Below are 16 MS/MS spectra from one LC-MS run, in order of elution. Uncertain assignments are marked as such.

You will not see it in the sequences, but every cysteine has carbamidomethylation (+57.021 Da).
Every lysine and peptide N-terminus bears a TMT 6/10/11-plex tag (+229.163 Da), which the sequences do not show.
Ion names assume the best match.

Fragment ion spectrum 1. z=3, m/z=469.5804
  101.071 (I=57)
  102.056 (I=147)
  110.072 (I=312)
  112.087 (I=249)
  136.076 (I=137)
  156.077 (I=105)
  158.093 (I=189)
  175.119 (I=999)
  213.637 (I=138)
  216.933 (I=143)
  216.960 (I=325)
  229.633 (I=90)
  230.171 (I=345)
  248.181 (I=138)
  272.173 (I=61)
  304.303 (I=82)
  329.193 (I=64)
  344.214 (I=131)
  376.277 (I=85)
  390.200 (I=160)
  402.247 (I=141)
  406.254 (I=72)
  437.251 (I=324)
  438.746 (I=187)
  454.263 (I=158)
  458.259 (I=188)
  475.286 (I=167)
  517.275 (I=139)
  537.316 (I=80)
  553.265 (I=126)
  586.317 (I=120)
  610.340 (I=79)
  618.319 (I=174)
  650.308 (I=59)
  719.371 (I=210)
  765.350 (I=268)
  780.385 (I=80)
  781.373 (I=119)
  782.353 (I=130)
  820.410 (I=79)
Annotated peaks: {"y1 +R": 175.119, "y3 +NL": 402.247, "y4 +D": 517.275, "y5 +T": 618.319, "y6 +T": 719.371, "b1 +N": 344.214, "b2 +N": 458.259, "b3 +Q": 586.317, "y1-17": 158.093, "immonium Q": 101.071, "immonium R-17": 112.087, "tag ion": 230.171}
Best hit: NNQTTTDNLR isolated at M+1
Probability: 99%
Order taken from the database: N8-L9

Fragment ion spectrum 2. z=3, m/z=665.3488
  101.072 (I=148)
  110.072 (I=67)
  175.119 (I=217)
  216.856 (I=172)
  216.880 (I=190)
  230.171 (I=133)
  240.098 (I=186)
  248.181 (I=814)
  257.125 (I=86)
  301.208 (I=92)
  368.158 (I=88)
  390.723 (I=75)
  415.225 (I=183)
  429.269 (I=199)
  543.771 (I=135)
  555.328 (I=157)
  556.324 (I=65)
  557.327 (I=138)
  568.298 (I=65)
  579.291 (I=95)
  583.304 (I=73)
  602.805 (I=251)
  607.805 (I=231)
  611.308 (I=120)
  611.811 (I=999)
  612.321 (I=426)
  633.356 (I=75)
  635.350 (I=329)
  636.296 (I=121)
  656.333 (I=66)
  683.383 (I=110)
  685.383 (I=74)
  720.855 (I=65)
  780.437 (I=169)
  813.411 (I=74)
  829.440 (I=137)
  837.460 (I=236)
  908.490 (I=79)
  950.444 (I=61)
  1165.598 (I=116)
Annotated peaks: {"y1 +R": 175.119, "y5": 555.328, "y7 +AG": 683.383, "y8 +P": 780.437, "y8^2+": 390.723, "y9 +G": 837.460, "y10 +A": 908.490, "y13 +P[Oxidation]GS": 1165.598, "y13^2+": 583.304, "b6": 829.440, "b6^2+": 415.225, "b9^2+ +P[Oxidation]GS": 543.771, "b10^2+ +A": 579.291, "b11^2+ +G": 607.805, "b12^2+ +P": 656.333, "tag ion": 230.171}
Best hit: RGSP[Oxidation]GEP[Oxidation]GSAGPAGPP[Oxidation]GLR
Probability: 35%
Alternative assignments: something else (confidence 65%)

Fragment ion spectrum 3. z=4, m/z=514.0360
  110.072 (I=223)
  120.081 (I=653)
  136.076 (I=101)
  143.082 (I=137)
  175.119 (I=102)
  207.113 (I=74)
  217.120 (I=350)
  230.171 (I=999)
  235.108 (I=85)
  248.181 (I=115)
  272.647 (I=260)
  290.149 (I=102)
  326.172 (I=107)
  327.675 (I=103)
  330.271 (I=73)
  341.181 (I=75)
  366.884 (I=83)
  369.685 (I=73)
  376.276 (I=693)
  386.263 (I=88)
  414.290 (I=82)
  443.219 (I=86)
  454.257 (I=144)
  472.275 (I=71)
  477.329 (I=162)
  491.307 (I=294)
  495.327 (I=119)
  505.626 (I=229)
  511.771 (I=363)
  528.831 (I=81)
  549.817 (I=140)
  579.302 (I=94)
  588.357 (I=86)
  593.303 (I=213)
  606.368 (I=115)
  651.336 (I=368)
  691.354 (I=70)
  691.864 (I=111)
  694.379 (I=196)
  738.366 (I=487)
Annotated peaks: {"y1 +K": 376.276, "y2 +T": 477.329, "y4 +GC": 694.379, "b6^2+": 549.817, "b6^3+": 366.884, "immonium H": 110.072, "immonium Y": 136.076, "tag ion": 230.171}
Best hit: THTGDKPYGCTK isolated at M+1
Probability: 55%
Alternative assignments: something else (confidence 45%)

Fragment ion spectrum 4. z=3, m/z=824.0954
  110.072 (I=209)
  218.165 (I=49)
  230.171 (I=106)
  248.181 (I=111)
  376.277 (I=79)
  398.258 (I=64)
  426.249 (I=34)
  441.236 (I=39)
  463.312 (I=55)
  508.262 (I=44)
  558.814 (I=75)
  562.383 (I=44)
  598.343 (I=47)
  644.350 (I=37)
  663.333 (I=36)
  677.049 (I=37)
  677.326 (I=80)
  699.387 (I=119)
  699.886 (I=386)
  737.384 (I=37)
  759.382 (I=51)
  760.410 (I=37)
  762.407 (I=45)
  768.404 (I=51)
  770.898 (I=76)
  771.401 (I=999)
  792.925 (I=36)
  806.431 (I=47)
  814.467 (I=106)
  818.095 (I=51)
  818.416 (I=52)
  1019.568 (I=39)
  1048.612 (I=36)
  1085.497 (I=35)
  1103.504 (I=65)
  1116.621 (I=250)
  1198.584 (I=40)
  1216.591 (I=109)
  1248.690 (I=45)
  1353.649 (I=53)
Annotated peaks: {"y1 +K": 376.277, "y2 +S": 463.312, "y3 +V": 562.383, "y7": 1019.568, "y8 +P": 1116.621, "y8^2+": 558.814, "b4": 644.350, "b5 +D": 759.382, "b8 +QES": 1103.504, "b9 +L": 1216.591, "b10 +H": 1353.649, "b10^2+": 677.326, "b8-18": 1085.497, "b9-18": 1198.584, "p-17^3+": 818.095, "immonium H": 110.072, "tag ion": 230.171}
Best hit: EAVDDQESLHPSNQQVSK isolated at M+1
Probability: 99%
Order taken from the database: E1-D4, Q6-S8, S12-Q15

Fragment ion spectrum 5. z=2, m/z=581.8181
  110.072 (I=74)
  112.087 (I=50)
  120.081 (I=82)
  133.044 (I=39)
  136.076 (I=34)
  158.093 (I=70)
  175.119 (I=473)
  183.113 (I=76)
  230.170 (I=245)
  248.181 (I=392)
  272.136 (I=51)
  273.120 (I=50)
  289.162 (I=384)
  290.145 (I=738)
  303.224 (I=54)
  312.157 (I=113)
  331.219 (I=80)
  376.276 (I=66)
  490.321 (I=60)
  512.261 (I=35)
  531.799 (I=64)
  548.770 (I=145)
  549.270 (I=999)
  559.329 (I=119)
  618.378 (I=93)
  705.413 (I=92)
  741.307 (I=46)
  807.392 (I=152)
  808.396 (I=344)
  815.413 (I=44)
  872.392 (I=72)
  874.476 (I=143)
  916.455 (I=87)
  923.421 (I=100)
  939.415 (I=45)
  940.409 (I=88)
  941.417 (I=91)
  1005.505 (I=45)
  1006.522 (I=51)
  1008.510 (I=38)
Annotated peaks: {"y1 +R": 175.119, "y2 +N": 289.162, "b1 +T": 331.219, "b3 +LD": 559.329, "b6 +ISN[Deamidated]": 874.476, "y1-17": 158.093, "y2-17": 272.136, "a1": 303.224, "immonium R-17": 112.087, "tag ion": 230.170}
Best hit: TLDISN[Deamidated]NR
Probability: 98%
Order taken from the database: L2-D3, I4-N6

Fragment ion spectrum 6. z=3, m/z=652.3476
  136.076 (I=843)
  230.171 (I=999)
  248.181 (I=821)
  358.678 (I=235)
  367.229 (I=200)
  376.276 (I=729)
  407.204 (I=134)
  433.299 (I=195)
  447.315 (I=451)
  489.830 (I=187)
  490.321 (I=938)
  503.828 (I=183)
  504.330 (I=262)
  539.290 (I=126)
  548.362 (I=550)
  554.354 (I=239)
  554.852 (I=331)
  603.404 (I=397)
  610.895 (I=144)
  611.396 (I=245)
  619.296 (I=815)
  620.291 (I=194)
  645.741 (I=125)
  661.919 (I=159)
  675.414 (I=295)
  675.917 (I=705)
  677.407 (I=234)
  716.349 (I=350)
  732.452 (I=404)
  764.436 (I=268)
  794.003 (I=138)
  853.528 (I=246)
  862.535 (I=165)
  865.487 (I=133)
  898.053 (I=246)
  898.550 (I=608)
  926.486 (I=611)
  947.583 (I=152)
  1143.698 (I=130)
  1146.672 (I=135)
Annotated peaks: {"y1 +K": 376.276, "y2 +A": 447.315, "y3 +T": 548.362, "y4 +E": 677.407, "y5 +S": 764.436, "y6 +T": 865.487, "b3 +MEE": 619.296, "b4 +P": 716.349, "b6 +PI": 926.486, "immonium Y": 136.076, "tag ion": 230.171}
Best hit: MEEPPIYTSETAK isolated at M+1
Probability: 99%
Order taken from the database: M1-E3, P5-I6

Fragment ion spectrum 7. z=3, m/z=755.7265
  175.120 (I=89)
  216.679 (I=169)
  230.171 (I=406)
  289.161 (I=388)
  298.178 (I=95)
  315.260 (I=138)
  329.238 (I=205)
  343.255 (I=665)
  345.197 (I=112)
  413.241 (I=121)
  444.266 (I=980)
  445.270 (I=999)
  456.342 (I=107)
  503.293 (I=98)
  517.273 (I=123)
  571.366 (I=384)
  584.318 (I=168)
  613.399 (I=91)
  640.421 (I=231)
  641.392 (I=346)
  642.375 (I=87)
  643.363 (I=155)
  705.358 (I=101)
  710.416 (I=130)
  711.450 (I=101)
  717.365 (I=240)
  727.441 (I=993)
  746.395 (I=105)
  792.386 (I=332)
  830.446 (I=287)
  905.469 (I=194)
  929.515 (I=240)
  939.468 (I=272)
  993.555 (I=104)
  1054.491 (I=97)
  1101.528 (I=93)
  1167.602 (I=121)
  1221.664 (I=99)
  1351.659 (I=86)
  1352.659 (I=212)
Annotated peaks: {"y1 +R": 175.120, "y4 +LSQ": 503.293, "y6 +SD": 705.358, "y7 +S": 792.386, "y8 +L": 905.469, "y9^2+ +Q": 517.273, "b4": 717.365, "b5 +L": 830.446, "b6 +V": 929.515, "tag ion": 230.171}
Best hit: TQEELVTSNQLSSDLSQR isolated at M+1
Probability: 98%
Order taken from the database: T1-E4, T7-N9, S13-D14, L15-Q17

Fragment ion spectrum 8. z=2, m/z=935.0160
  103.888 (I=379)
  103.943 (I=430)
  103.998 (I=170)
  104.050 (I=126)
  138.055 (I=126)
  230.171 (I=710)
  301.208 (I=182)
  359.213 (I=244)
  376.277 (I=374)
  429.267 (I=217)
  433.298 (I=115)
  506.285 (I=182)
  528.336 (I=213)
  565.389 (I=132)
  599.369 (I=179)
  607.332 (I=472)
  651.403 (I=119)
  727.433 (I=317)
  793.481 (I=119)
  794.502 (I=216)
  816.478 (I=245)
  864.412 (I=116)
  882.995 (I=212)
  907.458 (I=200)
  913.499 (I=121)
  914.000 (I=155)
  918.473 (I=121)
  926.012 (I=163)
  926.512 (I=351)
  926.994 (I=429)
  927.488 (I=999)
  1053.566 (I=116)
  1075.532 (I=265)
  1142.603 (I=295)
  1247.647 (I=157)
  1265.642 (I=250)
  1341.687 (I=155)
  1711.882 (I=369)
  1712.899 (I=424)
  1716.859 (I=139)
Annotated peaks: {"y1 +K": 376.277, "y2 +G": 433.298, "y5 +TIF": 794.502, "y9": 1142.603, "b1 +A": 301.208, "b2 +Q": 429.267, "b3 +V": 528.336, "b4 +A": 599.369, "b5 +Q": 727.433, "b9": 1075.532, "y6-18": 913.499, "p-18^2+": 926.012, "p-17^2+": 926.512, "tag ion": 230.171}
Best hit: AQVAQPGGDTIFGK plus a sodium ion in place of a proton (+21.982 Da), site not determined
Probability: 90%

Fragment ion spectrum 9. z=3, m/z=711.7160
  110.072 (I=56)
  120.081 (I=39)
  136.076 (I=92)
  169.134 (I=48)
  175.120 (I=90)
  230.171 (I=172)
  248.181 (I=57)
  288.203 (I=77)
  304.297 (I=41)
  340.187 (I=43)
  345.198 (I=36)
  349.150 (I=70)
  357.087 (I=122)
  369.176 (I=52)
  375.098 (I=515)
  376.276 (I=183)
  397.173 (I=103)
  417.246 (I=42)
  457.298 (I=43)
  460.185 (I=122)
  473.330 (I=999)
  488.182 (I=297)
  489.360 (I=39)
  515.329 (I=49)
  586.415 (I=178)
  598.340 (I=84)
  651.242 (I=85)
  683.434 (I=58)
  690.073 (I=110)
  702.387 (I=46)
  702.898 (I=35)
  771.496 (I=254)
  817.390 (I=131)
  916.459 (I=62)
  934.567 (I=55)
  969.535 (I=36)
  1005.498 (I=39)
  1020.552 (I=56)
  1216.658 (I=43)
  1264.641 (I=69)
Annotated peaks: {"y1 +R": 175.120, "y2 +L": 288.203, "y9": 1020.552, "y11 +PV": 1216.658, "b5": 817.390, "b6 +V": 916.459, "immonium Y": 136.076, "tag ion": 230.171}
Best hit: TQDQDVPVADYGQVVLR isolated at M+1
Probability: 70%
Alternative assignments: something else (confidence 30%)

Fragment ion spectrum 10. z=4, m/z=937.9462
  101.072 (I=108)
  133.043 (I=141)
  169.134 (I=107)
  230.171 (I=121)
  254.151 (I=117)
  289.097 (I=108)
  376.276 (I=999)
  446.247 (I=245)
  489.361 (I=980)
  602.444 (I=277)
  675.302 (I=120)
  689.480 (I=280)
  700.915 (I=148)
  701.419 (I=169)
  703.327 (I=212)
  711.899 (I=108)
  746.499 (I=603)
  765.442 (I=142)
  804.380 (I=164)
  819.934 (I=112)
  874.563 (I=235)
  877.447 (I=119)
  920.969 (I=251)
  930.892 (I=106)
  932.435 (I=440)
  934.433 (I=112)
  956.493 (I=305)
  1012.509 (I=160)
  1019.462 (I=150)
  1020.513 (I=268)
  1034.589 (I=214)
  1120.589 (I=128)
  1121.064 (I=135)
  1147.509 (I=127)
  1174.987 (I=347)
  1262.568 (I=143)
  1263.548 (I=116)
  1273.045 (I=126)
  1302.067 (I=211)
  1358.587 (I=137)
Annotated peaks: {"y1 +K": 376.276, "y2 +I": 489.361, "y3 +L": 602.444, "y4 +S": 689.480, "y5 +G": 746.499, "y6 +Q": 874.563, "y7 +C": 1034.589, "y11^2+": 700.915, "y12^2+ +E": 765.442, "y14^2+ +D[Cation:Na]S": 877.447, "y15^2+ +S": 920.969, "y16^2+ +A": 956.493, "y17^2+ +Q": 1020.513, "y19^2+ +SL": 1120.589, "b2 +ES": 446.247, "b4 +PC": 703.327, "b5 +T": 804.380, "b6 +Q": 932.435, "b7 +S": 1019.462, "b8 +Q": 1147.509, "b9 +D": 1262.568, "internal-PVG": 254.151, "internal-CQ": 289.097, "immonium Q": 101.072, "immonium C(cam)": 133.043, "tag ion": 230.171, "y11^2+ iso1": 701.419}
Best hit: ESPCTQSQDSCSLQASDSEPVGLCQGSLIK + a sodium ion in place of a proton (+21.982 Da) (site open)
Probability: 90%

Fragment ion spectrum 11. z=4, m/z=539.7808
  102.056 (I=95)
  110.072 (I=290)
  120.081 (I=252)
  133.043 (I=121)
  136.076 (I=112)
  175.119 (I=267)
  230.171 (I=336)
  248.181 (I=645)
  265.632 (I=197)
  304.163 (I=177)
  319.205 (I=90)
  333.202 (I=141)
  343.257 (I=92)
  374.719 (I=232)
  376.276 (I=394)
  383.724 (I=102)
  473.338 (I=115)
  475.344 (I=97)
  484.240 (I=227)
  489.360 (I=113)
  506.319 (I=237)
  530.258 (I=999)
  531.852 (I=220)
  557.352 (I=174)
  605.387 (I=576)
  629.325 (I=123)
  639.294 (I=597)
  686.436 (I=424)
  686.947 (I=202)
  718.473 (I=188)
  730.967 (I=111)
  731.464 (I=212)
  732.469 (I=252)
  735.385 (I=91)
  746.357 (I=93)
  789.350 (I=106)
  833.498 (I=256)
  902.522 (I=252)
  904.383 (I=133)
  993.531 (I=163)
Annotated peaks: {"y1 +R": 175.119, "y11^2+": 639.294, "y13^2+ +TI": 746.357, "b1 +I": 343.257, "b4^2+ +HGQ": 333.202, "b5^2+ +T": 383.724, "b10^2+": 629.325, "b5-18^2+": 374.719, "immonium H": 110.072, "immonium F": 120.081, "tag ion": 230.171}
Best hit: IHGQTIPSDGDIFTFTR with a sodium ion in place of a proton (+21.982 Da) (unlocalised)
Probability: 40%
Alternative assignments: something else (confidence 60%)

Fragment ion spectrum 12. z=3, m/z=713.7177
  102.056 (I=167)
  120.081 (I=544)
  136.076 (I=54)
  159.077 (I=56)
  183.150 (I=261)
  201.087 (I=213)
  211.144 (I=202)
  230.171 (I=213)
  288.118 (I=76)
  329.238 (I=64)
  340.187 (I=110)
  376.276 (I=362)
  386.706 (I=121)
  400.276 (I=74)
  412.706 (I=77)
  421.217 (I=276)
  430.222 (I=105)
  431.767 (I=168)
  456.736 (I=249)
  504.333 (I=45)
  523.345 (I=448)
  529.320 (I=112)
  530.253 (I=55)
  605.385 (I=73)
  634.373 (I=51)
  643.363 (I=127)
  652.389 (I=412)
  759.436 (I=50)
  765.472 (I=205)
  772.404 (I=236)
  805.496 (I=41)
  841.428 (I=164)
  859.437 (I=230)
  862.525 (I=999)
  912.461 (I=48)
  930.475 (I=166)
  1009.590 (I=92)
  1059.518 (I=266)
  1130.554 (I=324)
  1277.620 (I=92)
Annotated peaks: {"y1 +K": 376.276, "y2 +F": 523.345, "y3 +E": 652.389, "y4 +L": 765.472, "y5 +P": 862.525, "y5^2+": 431.767, "y6 +F": 1009.590, "b1 +V": 329.238, "b2 +A": 400.276, "b3 +E": 529.320, "b4 +N": 643.363, "b5 +E": 772.404, "b6 +S": 859.437, "b7 +A": 930.475, "b8 +E": 1059.518, "b9 +A": 1130.554, "b10 +F": 1277.620, "y3-18": 634.373, "b6-18": 841.428, "b7-18": 912.461, "internal-SA": 159.077, "internal-PL-28": 183.150, "internal-AE": 201.087, "internal-PL": 211.144, "internal-ESA": 288.118, "internal-PLE": 340.187, "immonium E": 102.056, "immonium F": 120.081, "tag ion": 230.171}
Best hit: VAENESAEAFPLEFK
Probability: 99%
Order taken from the database: none

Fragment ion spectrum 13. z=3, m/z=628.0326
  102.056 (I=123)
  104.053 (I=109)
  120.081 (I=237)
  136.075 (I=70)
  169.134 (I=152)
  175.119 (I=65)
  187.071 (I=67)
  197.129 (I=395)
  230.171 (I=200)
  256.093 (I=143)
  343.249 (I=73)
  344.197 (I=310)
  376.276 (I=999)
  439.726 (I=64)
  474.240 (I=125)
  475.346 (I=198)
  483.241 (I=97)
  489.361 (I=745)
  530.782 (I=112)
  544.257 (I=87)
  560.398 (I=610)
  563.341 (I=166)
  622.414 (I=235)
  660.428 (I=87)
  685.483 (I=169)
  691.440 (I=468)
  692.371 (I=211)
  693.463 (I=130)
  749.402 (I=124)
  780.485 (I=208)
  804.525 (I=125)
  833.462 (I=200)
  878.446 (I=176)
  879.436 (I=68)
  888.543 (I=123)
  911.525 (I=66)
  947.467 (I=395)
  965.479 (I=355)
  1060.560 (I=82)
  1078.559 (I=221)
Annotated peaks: {"y1 +K": 376.276, "y2 +L": 489.361, "y3 +A": 560.398, "y4 +M": 691.440, "y5 +L": 804.525, "b3 +AYV": 563.341, "b5 +EG": 749.402, "b6 +E": 878.446, "b7 +S": 965.479, "b8 +L": 1078.559, "b7-18": 947.467, "b8-18": 1060.560, "internal-EG": 187.071, "immonium E": 102.056, "immonium M": 104.053, "immonium Y": 136.075, "tag ion": 230.171}
Best hit: AYVEGESLLMALK
Probability: 99%
Order taken from the database: A1-V3, E4-G5

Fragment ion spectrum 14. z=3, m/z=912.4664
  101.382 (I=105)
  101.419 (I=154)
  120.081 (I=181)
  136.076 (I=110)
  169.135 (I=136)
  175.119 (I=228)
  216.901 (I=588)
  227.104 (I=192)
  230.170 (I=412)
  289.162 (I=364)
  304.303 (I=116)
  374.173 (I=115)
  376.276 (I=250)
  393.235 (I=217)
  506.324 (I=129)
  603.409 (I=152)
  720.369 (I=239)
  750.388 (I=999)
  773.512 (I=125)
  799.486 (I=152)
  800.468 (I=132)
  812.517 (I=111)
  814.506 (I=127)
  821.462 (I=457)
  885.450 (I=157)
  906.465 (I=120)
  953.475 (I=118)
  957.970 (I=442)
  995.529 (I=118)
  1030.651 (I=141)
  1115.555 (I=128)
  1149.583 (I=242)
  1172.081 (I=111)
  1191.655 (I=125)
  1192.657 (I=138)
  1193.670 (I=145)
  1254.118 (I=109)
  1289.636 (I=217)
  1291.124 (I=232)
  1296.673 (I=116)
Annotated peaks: {"y1 +R": 175.119, "y2 +N": 289.162, "y8": 953.475, "y10 +PV": 1149.583, "y11 +F": 1296.673, "y17^2+": 957.970, "y20^2+ +LSD": 1115.555, "y21^2+ +I": 1172.081, "b1 +Y": 393.235, "b2 +I": 506.324, "b5 +LSD": 821.462, "b7 +SS": 995.529, "b9 +PV": 1191.655, "p-18^3+": 906.465, "immonium F": 120.081, "immonium Y": 136.076, "tag ion": 230.170, "b9 iso1": 1192.657, "b9 iso2": 1193.670}
Best hit: YILSDSSPVPEFPVAYLTSENR with a sodium ion in place of a proton (+21.982 Da) (unlocalised)
Probability: 40%
Alternative assignments: something else (confidence 60%)

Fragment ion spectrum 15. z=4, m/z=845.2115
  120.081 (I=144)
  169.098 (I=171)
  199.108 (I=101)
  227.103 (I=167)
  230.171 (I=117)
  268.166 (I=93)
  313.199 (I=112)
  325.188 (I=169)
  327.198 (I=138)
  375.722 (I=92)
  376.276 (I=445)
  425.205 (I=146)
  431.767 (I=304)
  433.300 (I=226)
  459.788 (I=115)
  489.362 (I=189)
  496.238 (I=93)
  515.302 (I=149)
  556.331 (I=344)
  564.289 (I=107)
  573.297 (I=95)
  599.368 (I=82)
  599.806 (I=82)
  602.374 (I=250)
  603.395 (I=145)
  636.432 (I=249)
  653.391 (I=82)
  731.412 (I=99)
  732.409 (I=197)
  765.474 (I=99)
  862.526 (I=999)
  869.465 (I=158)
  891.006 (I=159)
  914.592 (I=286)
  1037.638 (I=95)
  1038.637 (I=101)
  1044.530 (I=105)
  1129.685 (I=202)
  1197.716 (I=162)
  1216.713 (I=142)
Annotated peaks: {"y1 +K": 376.276, "y3 +PE": 602.374, "y4 +E": 731.412, "b5": 869.465, "tag ion": 230.171, "y4 iso1": 732.409}
Best hit: AYYLEPLPLPPEDEEPPAPALLEPEK isolated at M+2
Probability: 60%
Alternative assignments: something else (confidence 40%)

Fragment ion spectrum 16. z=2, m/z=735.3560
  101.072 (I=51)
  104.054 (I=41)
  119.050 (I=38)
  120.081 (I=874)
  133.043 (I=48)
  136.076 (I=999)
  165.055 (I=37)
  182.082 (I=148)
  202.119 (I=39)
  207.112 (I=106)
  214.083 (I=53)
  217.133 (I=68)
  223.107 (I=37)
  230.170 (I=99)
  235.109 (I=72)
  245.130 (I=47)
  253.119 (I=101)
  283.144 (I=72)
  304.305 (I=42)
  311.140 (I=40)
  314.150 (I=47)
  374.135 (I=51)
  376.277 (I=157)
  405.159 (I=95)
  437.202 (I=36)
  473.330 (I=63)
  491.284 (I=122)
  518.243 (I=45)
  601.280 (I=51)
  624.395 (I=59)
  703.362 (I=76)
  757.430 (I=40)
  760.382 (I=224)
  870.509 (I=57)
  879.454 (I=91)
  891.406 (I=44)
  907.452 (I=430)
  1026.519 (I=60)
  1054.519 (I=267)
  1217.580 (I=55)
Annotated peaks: {"y1 +Y": 182.082, "y2 +A": 253.119, "b2 +FN": 491.284, "b4 +PD": 703.362, "b5 +G": 760.382, "b6 +F": 907.452, "b7 +F": 1054.519, "b8 +Y": 1217.580, "y2-18": 235.109, "a6": 879.454, "internal-FY-28": 283.144, "internal-FY": 311.140, "immonium F": 120.081, "immonium Y": 136.076, "tag ion": 230.170}
Best hit: FNPDGFFYAY
Probability: 99%
Order taken from the database: F1-N2, P3-D4

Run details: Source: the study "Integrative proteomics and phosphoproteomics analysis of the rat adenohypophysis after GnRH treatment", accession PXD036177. Species sampled: Rattus norvegicus. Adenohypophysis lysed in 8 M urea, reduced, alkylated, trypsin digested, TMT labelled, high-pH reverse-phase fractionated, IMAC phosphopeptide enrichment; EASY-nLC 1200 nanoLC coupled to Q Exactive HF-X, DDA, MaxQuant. Sample conditions: material: adenohypophysis; multiplexed conditions: negative control and GnRH (gonadorelin) treated. For digestion, trypsin was used. Fragmentation was done with HCD.